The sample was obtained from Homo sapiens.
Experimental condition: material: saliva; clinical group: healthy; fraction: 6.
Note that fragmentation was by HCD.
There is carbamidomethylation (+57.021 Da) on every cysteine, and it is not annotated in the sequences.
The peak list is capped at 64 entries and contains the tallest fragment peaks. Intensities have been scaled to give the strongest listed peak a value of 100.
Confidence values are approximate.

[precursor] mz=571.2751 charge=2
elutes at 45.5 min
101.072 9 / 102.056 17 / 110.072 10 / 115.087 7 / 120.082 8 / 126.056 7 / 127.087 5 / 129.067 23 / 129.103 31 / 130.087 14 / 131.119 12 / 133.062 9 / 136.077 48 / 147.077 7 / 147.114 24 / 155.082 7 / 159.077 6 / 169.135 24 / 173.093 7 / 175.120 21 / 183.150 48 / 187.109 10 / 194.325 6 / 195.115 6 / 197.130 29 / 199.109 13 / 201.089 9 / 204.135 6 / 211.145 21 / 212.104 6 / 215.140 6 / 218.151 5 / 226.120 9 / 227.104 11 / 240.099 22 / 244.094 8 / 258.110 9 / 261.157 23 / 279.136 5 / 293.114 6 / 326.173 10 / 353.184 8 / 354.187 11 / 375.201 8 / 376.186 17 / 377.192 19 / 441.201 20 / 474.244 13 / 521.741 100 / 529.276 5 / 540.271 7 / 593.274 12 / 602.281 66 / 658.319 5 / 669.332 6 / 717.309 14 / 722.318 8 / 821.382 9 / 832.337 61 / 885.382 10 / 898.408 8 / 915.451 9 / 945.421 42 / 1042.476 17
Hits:
#1 VPIDDPEDGGK	confident
PTMs: none
Molecular formula: C48H76N12O20
Precursor error: +5.0 ppm
Matched intensity: 60%
Bond coverage: 9 of 10
Residues the ladder does not order: P6-E7
Peak labels:
147.114: y1
204.135: y2
261.157: y3
376.186: y4
602.281: y6
717.309: y7
832.337: y8
945.421: y9
1042.476: y10
521.741: y10(2+)
197.130: b2
540.271: b5
129.103: y1-18
130.087: y1-17
187.109: y2-17
169.135: a2
183.150: internal-PI-28
199.109: internal-PE-28
211.145: internal-PI
227.104: internal-PE
326.173: internal-PID
441.201: internal-PIDD
102.056: imm. E